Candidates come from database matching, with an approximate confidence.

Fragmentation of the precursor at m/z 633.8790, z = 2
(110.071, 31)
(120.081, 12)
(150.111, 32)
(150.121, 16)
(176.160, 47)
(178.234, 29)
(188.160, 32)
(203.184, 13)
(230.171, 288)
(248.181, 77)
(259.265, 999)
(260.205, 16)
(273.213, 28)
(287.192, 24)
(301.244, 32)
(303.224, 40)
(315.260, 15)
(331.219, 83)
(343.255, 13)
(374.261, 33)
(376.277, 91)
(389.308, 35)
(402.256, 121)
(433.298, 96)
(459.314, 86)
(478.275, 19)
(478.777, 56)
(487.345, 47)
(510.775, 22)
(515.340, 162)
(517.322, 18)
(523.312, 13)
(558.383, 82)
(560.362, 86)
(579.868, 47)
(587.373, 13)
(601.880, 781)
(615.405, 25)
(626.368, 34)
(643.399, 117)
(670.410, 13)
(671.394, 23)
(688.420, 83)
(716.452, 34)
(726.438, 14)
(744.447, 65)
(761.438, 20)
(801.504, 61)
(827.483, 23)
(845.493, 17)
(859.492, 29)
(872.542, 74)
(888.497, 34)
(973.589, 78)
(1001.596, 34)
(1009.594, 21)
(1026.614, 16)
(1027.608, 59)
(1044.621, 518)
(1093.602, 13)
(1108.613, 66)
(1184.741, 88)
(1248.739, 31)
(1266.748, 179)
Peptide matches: {"[TMT6plex]-TALQTM[Oxidation]K[TMT6plex]": "99%"}
Elemental formula: C49[13C]8H101N11[15N]2O16S; Backbone bonds with an ion: 6 of 6; Organism: Bacillus subtilis; Neutral mass: 1265.743 Da; Stretches of unproven order: none
Peak annotations:
376.277: y1
523.312: y2
331.219: b1
402.256: b2
515.340: b3
643.399: b4
744.447: b5
459.314: y2-CH4SO
560.362: y3-CH4SO
688.420: y4-CH4SO
801.504: y5-CH4SO
872.542: y6-CH4SO
626.368: b4-NH3
726.438: b5-H2O
827.483: b6-CH4SO
303.224: a1
374.261: a2
487.345: a3
615.405: a4
716.452: a5
601.880: precursor-CH4SO^2
1266.748: precursor
230.171: cleaved tag

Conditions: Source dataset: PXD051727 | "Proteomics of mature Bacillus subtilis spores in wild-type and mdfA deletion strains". This sample is of Bacillus subtilis PY79 origin. Sample details: strain: PY79; material: mature spores; extract: high pH reversed-phase peptide fraction; fraction: 5. The digest was prepared with trypsin. Instrument of acquisition: Orbitrap Fusion.